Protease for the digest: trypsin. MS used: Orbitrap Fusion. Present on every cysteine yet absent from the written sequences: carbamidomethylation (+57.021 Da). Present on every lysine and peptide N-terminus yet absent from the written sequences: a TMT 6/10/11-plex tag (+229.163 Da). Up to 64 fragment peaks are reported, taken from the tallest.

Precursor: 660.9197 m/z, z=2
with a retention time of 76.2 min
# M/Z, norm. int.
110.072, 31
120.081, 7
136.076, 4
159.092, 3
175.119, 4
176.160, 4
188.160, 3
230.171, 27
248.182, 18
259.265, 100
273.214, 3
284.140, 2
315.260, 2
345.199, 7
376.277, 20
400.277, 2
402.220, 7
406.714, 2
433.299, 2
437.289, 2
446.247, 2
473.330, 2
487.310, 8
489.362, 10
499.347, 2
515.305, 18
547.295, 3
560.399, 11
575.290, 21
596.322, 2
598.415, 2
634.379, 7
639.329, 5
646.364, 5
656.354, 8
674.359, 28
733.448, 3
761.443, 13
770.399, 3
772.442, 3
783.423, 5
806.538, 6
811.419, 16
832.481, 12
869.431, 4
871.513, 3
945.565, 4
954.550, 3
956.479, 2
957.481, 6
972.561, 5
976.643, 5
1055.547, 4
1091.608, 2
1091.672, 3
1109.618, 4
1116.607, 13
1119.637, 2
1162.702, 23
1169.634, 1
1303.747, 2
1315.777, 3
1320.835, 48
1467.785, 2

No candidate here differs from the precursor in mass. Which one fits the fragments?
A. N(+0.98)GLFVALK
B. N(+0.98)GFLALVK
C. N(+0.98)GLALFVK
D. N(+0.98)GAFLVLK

Answer: A, N(+0.98)GLFVALK.

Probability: 0.99
Labelled peaks:
1320.84 → precursor+
230.17 → cleaved tag
376.28 → y1+
515.31 → b3+
761.44 → b5+
832.48 → b6+
560.40 → y3+
489.36 → y2+
487.31 → a3+
345.20 → b1+
120.08 → F immonium
402.22 → b2+
806.54 → y5+
976.64 → y7+
945.57 → b7+
733.45 → a5+